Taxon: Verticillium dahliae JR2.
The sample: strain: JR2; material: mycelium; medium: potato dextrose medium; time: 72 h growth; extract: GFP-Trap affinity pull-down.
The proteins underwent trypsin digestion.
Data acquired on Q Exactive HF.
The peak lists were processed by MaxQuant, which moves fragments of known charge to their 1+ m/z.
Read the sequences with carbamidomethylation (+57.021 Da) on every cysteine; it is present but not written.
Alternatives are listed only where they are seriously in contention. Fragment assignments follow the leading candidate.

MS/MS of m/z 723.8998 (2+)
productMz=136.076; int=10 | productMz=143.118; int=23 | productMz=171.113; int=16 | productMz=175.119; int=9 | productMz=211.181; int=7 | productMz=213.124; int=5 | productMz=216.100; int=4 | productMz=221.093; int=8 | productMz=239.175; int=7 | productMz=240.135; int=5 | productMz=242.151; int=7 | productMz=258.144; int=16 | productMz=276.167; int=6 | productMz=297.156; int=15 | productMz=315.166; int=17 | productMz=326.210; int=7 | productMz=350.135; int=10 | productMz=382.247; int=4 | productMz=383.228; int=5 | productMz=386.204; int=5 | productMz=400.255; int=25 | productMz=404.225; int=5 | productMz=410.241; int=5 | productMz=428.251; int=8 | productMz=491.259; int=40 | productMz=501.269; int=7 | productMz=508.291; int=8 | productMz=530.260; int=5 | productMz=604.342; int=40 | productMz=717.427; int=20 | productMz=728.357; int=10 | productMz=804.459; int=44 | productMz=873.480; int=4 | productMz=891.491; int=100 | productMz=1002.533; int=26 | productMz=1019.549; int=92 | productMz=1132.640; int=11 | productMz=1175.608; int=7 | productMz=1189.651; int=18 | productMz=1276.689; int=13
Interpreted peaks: 175.119: y1 +R | 276.167: y2 +T | 404.225: y3 +Q | 491.259: y4 +S | 604.342: y5 +I | 717.427: y6 +I | 804.459: y7 +S | 891.491: y8 +S | 1019.549: y9 +Q | 1132.640: y10 +L | 1189.651: y11 +G | 1276.689: y12 +S | 171.113: b2 +GL | 258.144: b3 +S | 315.166: b4 +G | 428.251: b5 +L | 873.480: y8-H2O | 501.269: y9-H2O(2+) | 240.135: b3-H2O | 297.156: b4-H2O | 410.241: b5-H2O | 143.118: a2 | 400.255: a5 | 216.100: internal QS | 242.151: internal LQ | 386.204: internal SGLQ
Peptide matches: {"GLSGLQSSIISQTR": "confident"}
PTMs: none | Formula: C60H107N19O22 | Error: +0.9 ppm | Share of listed intensity explained: 82% | Cleavages seen: 12 of 13 | Protein match: BSD domain-containing protein (BJF96_g2911, A0A2J8DRT7) | Organism: Verticillium dahliae | Neutral mass: 1445.785 Da | Order not fixed by the main ion series: G1-L2